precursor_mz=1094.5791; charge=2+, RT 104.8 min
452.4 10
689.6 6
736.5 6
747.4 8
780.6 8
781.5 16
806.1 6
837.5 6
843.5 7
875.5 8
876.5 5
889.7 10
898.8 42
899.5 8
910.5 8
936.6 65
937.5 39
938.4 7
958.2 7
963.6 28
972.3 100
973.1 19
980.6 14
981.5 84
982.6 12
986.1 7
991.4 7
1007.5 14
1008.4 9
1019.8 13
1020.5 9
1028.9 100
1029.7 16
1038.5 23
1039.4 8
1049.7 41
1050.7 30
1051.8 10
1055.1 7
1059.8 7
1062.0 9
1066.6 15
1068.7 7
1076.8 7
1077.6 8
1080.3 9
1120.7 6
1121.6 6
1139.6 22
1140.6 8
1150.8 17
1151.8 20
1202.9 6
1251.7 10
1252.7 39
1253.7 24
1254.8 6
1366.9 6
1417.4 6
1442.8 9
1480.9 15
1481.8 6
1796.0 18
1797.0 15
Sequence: [+304.2071]-FGLNTVLTTDNSDLFIN
Match probability: 0.99
PTMs: a TMTpro tag on the N-terminus
Chemical formula: C92[13C]7H155N21[15N]2O32
Mass error: +2.4 ppm
Backbone bonds with an ion: 10 of 16
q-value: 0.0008
From protein: Prenylcysteine oxidase 1 (PCYOX1, Q9UHG3)
Position in protein: 365-381
Species: Homo sapiens
Cleavage: one end was not made by the enzyme
Stretches of unproven order: G2-N4, S12-L14, F15-N17
Peak annotations: {"936.6": "b6", "1049.7": "b7", "1252.7": "y11", "1050.7": "b7 iso1", "1253.7": "y11 iso1", "1038.5": "y9", "1139.6": "y10", "1796.0": "b14", "1150.8": "b8", "1797.0": "b14 iso1", "1480.9": "b11", "1251.7": "b9", "452.4": "b1", "1020.5": "y9-18", "1140.6": "y10 iso1", "1039.4": "y9 iso1", "837.5": "b5", "736.5": "b4", "1366.9": "b10", "1481.8": "b11 iso1"}

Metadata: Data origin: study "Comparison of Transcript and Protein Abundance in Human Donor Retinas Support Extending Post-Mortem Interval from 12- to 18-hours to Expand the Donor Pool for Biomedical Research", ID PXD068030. Taxon: Homo sapiens. Sample conditions: material: retina (macular punch inferior to fovea); mixed in multiplex: post-mortem interval 12 h and 18 h, 7 donors; fraction: high pH fraction 29% acetonitrile. Protein digestion was performed with trypsin. Fragment spectra were generated by CID and measured on Orbitrap Eclipse. The fragment scans are low resolution (about ±0.5 m/z).